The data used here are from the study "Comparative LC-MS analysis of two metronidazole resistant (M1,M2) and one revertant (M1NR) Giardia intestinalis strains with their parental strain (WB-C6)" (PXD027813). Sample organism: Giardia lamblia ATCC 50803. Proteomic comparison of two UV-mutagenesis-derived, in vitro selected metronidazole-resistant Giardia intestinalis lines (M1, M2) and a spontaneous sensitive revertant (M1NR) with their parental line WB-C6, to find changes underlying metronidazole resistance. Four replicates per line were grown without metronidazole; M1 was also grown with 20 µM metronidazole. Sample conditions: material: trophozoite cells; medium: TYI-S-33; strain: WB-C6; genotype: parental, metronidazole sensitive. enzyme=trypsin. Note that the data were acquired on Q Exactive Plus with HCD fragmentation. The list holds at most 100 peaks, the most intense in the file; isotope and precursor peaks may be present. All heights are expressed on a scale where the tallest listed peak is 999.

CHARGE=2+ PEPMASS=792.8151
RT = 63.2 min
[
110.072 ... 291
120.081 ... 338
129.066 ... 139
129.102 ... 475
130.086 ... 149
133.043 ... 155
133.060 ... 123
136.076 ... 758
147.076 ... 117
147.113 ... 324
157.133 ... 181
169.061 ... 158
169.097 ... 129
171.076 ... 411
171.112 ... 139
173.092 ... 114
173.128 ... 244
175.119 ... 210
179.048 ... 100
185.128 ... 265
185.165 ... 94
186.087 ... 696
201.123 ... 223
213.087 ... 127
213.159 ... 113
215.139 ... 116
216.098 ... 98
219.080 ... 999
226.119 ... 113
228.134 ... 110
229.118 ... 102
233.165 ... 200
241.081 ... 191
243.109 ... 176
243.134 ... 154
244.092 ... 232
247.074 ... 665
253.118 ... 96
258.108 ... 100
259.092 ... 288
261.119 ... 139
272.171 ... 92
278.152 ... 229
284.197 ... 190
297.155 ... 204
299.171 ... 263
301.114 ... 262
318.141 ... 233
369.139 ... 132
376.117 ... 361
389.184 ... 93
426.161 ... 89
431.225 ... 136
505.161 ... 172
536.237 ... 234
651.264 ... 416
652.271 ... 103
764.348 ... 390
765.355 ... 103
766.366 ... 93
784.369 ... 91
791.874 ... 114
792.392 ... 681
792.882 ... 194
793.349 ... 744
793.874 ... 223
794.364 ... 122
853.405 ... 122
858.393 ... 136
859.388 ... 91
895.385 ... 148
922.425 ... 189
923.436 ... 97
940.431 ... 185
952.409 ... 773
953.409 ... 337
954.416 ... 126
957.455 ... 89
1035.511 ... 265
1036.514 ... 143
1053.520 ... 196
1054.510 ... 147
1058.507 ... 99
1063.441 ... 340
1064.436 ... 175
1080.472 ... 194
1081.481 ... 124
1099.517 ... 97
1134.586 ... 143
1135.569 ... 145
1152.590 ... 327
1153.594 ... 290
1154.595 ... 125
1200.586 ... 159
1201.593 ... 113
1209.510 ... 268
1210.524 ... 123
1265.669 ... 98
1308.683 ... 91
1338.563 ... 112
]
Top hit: DMEEQGMIDEEMK
Estimated confidence: near certain
Modified residues: none
Precursor error: +0.2 ppm
Backbone bonds with an ion: 10 of 12
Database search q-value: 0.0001
Taxon: Giardia intestinalis
Measured neutral mass: 1583.616 Da
Residues whose order the peaks leave open: D1-M2
Marked peaks:
ion	m/z
a2	219.080
y8	952.409
b2	247.074
y1-H2O	129.102
y5	651.264
y6	764.348
b3	376.117
y9-NH3	1063.441
y8 iso1	953.409
y1	147.113
y10	1209.510
y4	536.237
y2	278.152
y9	1080.472
y9-NH3 iso1	1064.436
b4	505.161
y1-NH3	130.086
y7	895.385
y8 iso2	954.416
y9 iso1	1081.481
y10 iso1	1210.524
y11	1338.563
y5 iso1	652.271
y6 iso1	765.355
y3-H2O	389.184